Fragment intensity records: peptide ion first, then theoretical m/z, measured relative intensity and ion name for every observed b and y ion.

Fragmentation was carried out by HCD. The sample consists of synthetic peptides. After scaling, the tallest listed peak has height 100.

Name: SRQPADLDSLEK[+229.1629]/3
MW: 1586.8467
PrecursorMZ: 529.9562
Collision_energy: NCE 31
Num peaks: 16
309.70 4 y(3)++
328.16 8 b(6)++
372.20 8 b(3)
376.28 57 y(1)
384.70 3 b(7)++
442.22 4 b(8)++
485.73 3 b(9)++
505.32 100 y(2)
540.29 9 b(5)
618.40 11 y(3)
655.32 30 b(6)
705.43 11 y(4)
768.40 9 b(7)
820.46 8 y(5)
883.43 17 b(8)
970.46 23 b(9)

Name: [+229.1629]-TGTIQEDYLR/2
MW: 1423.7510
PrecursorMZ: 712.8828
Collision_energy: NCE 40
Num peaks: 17
175.12 84 y(1)
288.20 9 y(2)
331.22 17 b(1)
388.24 11 b(2)
451.27 100 y(3)
489.29 46 b(3)
566.29 19 y(4)
602.37 35 b(4)
695.34 4 y(5)
730.43 18 b(5)
823.39 5 y(6)
859.47 8 b(6)
936.48 4 y(7)
974.50 42 b(7)
1037.53 3 y(8)
1094.55 9 y(9)
1137.56 5 b(8)

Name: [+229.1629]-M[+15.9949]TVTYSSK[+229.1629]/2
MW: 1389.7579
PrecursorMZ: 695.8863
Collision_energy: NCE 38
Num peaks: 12
376.28 100 y(1)
377.21 28 b(1)
463.31 59 y(2)
478.25 19 b(2)
550.34 73 y(3)
577.32 12 b(3)
678.37 17 b(4)
713.40 68 y(4)
814.45 81 y(5)
913.52 88 y(6)
928.46 8 b(6)
1014.57 52 y(7)

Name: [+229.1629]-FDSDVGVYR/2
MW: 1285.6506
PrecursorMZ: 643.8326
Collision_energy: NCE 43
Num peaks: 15
175.12 91 y(1)
338.18 16 y(2)
377.24 18 b(1)
437.25 3 y(3)
492.27 37 b(2)
494.27 12 y(4)
579.30 10 b(3)
593.34 100 y(5)
694.32 98 b(4)
708.37 4 y(6)
793.39 15 b(5)
795.40 26 y(7)
850.41 49 b(6)
910.43 6 y(8)
949.48 5 b(7)

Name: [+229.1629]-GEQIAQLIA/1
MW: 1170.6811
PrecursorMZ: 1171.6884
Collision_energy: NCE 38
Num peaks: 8
287.19 7 b(1)
416.23 43 b(2)
544.29 100 b(3)
657.38 50 b(4)
728.41 49 b(5)
856.47 57 b(6)
969.56 14 b(7)
1082.64 2 b(8)

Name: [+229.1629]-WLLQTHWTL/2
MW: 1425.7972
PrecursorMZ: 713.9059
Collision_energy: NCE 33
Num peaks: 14
233.15 5 y(2)
416.25 9 b(1)
419.23 7 y(3)
504.80 100 b(6)++
529.33 13 b(2)
556.29 9 y(4)
597.83 53 b(7)++
642.42 20 b(3)
648.36 48 b(8)++
770.48 38 b(4)
871.52 75 b(5)
898.48 1 y(7)
1008.58 29 b(6)
1011.56 1 y(8)

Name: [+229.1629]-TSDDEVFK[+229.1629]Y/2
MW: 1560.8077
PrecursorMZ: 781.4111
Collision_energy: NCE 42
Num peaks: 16
331.22 20 b(1)
393.24 14 y(4)++
418.25 6 b(2)
533.28 42 b(3)
539.34 33 y(2)
648.30 100 b(4)
686.41 31 y(3)
690.87 4 b(8)++
777.35 95 b(5)
785.48 10 y(4)
876.41 38 b(6)
914.52 13 y(5)
1023.48 16 b(7)
1029.55 8 y(6)
1144.57 2 y(7)
1231.60 3 y(8)

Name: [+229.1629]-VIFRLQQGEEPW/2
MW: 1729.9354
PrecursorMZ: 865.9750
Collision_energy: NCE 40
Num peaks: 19
205.10 32 y(1)
302.15 100 y(2)
329.24 45 b(1)
442.32 32 b(2)
493.82 3 b(6)++
557.85 5 b(7)++
586.36 10 b(8)++
589.39 15 b(3)
650.88 33 b(9)++
715.40 11 b(10)++
745.49 7 b(4)
763.93 4 b(11)++
858.58 6 b(5)
986.63 8 b(6)
1142.56 3 y(9)
1171.71 4 b(8)
1289.63 5 y(10)
1300.76 15 b(9)
1429.80 6 b(10)

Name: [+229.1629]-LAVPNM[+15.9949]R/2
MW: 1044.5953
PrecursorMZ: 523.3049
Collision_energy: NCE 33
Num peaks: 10
175.12 33 y(1)
322.15 1 y(2)
343.25 35 b(1)
414.29 30 b(2)
513.36 100 b(3)
533.25 12 y(4)
632.32 4 y(5)
703.36 11 y(6)
724.46 12 b(5)
871.49 2 b(6)